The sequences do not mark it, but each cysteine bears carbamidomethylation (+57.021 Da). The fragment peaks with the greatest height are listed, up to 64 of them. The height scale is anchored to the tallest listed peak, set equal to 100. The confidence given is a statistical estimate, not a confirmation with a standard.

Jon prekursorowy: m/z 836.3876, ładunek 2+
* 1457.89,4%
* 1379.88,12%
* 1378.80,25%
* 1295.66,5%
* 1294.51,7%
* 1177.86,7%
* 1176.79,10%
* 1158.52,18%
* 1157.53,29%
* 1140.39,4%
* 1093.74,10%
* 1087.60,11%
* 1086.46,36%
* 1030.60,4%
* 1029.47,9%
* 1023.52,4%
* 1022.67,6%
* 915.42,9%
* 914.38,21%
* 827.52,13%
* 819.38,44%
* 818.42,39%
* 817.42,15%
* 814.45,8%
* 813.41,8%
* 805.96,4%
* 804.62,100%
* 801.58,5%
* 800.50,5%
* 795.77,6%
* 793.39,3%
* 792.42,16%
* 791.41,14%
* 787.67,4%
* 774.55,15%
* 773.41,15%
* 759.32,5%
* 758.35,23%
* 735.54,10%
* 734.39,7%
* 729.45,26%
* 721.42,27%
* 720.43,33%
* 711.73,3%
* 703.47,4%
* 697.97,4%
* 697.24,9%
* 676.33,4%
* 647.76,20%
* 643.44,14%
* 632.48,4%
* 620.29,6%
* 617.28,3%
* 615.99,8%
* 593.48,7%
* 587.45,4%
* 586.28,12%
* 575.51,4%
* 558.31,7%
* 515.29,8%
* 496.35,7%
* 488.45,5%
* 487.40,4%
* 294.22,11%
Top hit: TIYHAGDTGLFSDM[Oxidation]K (confidence 0.99)
Modifications: oxidation on M14 | Elemental formula: C73H110N18O25S | Monoisotopic mass: 1670.7610 Da | Error: -0.2 ppm | Matched intensity: 46% | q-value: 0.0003 | Taxon: Thermaerobacillus caldiproteolyticus | Order not shown by the fragments: T1-I2, G6-D7, G9-F11, S12-D13, M14-K15
Annotated peaks: 1086.46 -> y10, 720.43 -> y13-H2O++, 1157.53 -> y11, 729.45 -> y13++, 1378.80 -> b13, 758.35 -> b7, 914.38 -> y8, 647.76 -> y12++, 643.44 -> b6 or y5, 827.52 -> parent-H2O++, 1379.88 -> b13 13C, 586.28 -> b5, 294.22 -> y2, 1087.60 -> y10 13C, 1176.79 -> b11, 915.42 -> y8 13C, 1029.47 -> y9 or b10, 515.29 -> b4, 813.41 -> y7, 1177.86 -> b11 13C, 558.31 -> a5, 1294.51 -> y12, 496.35 -> y4, 1295.66 -> y12 13C, 759.32 -> b7 13C, 487.40 -> a4, 1140.39 -> y11-NH3, 587.45 -> b5 13C

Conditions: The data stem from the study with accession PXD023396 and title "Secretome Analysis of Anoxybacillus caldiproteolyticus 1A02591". The biological source of the sample is Thermaerobacillus caldiproteolyticus. Sample details: strain: 1A02591; material: culture supernatant (secretome); medium: casein medium (0.3% casein, 0.2% yeast extract, artificial seawater, pH 7.5); time: 12 h growth at 55°C; extract: TCA/acetone precipitated proteins, trypsin digest; genome: JAEILW000000000. Digest: trypsin. The measurements used LTQ Orbitrap Elite as the mass spectrometer and CID for fragmentation. MS2 resolution: low (0.5 m/z tolerance).